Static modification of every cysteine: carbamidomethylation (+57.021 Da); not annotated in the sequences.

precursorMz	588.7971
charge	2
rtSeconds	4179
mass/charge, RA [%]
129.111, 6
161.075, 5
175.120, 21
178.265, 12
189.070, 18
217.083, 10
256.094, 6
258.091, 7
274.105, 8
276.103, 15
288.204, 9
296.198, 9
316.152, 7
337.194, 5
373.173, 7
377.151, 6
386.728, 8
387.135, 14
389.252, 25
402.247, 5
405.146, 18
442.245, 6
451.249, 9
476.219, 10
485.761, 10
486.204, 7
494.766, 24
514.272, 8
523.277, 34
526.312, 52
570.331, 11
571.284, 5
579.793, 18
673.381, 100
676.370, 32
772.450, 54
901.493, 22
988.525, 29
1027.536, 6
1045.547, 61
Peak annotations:
| m/z | ion |
|---|---|
| 175.120 | y1 |
| 288.204 | y2 |
| 389.252 | y3 |
| 526.312 | y4 |
| 673.381 | y5 |
| 337.194 | y5^2+ |
| 772.450 | y6 |
| 386.728 | y6^2+ |
| 901.493 | y7 |
| 451.249 | y7^2+ |
| 988.525 | y8 |
| 494.766 | y8^2+ |
| 1045.547 | y9 |
| 523.277 | y9^2+ |
| 189.070 | b2 |
| 276.103 | b3 |
| 405.146 | b4 |
| 442.245 | y7-18^2+ |
| 485.761 | y8-18^2+ |
| 1027.536 | y9-18 |
| 514.272 | y9-18^2+ |
| 258.091 | b3-18 |
| 387.135 | b4-18 |
| 486.204 | b5-18 |
| 161.075 | a2 |
| 377.151 | a4 |
| 579.793 | prec-18^2+ |
| 217.083 | int(SE) |
| 256.094 | int(GSE-18) |
| 274.105 | int(GSE) |
| 316.152 | int(SEV) |
| 373.173 | int(GSEV) |
Shortlist:
1. MGSEVFHTLR: firm, 99%
Mods: none | Molecular formula: C51H81N15O15S | Calculated monoisotopic mass: 1175.5757 Da | Precursor mass error: +3.3 ppm | Bonds covered: 9 of 9 | Source protein: Enolase (eno, Q2K8W9) | Species: Rhizobium etli | Measured neutral mass: 1175.580 Da | Order taken from the database: none

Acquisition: Biological source: Rhizobium etli CFN 42. The sample: strain: CFN42; material: bacteroids from root nodules; setting: symbiosis with Phaseolus vulgaris; time: 18 days post-inoculation. Digestion protease: trypsin. The instrument in this experiment was LTQ; ions were fragmented by HCD.